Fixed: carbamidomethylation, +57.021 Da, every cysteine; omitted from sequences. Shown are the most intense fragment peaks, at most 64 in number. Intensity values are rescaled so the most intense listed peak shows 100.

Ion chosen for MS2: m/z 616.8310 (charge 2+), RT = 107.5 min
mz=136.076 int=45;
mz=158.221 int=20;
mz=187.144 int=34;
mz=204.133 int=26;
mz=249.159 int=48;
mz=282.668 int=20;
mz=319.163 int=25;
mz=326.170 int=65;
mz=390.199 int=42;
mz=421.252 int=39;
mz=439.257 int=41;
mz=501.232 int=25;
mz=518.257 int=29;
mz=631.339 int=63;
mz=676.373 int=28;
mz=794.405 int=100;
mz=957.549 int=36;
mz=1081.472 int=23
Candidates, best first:
1) [Gln->pyro-Glu]-QITLYLQADGK [99%]
Molecular formula: C56H89N13O18 | Error: +2.1 ppm | Cleavages seen: 7 of 10 | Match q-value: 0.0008 | From protein: Uncharacterized protein (RvY_07849, A0A1D1V3N4) | Location: 424-434 | Residues the ladder does not order: Q1-T3, G10-K11
What each peak is: 136.08 = immonium Y, 204.13 = y2, 319.16 = y3, 326.17 = b3, 390.20 = y4, 421.25 = b4-H2O, 439.26 = b4, 501.23 = y5-NH3, 518.26 = y5, 631.34 = y6, 794.41 = y7

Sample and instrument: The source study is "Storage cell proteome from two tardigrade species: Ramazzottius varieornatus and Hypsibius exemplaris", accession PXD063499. Species listed for the study: Ramazzottius varieornatus and Hypsibius exemplaris. Experimental condition: material: storage cells; treatment: starved 48 h. The sample was digested using trypsin. The measurements used Orbitrap Exploris 480 as the mass spectrometer and HCD for fragmentation.